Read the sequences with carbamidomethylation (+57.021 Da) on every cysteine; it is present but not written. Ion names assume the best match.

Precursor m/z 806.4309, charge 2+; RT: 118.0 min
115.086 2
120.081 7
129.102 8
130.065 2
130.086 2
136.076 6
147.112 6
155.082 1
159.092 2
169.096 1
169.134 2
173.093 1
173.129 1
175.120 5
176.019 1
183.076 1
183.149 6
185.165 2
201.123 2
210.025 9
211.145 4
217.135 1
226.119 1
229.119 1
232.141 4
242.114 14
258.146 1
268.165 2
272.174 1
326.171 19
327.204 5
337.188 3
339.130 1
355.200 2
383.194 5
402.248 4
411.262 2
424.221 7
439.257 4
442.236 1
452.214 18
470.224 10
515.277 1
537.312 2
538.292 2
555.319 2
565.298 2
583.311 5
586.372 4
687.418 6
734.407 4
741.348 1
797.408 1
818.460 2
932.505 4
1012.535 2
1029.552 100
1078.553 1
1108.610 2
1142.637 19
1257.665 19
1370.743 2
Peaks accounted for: 175.120 [y1 +R], 232.141 [y2 +G], 402.248 [y4 +GL], 586.372 [y6 +AL], 687.418 [y7 +T], 818.460 [y8 +M], 932.505 [y9 +N], 1029.552 [y10 +P], 515.277 [y10(2+)], 1142.637 [y11 +L], 1257.665 [y12 +D], 1370.743 [y13 +L], 734.407 [y14(2+) +P], 242.114 [b3 +SGP], 355.200 [b4 +L], 470.224 [b5 +D], 583.311 [b6 +L], 1012.535 [y10-NH3], 337.188 [b4-H2O], 452.214 [b5-H2O], 565.298 [b6-H2O], 327.204 [a4], 555.319 [a6], 155.082 [internal GP], 173.093 [internal TA], 183.149 [internal PL-CO], 201.123 [internal LD-CO], 211.145 [internal PL], 229.119 [internal LD], 268.165 [internal GPL], 326.171 [internal PLD], 383.194 [internal GPLD], 439.257 [internal PLDL]
Potential peptides:
1) SGPLDLPNMTALGLGR | 0.99
Mods: none
Monoisotopic mass: 1610.8450 Da
Share of listed intensity explained: 78%
Cleavages seen: 12 of 15

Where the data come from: Proteins were cut into peptides with trypsin. Data were collected on Q Exactive.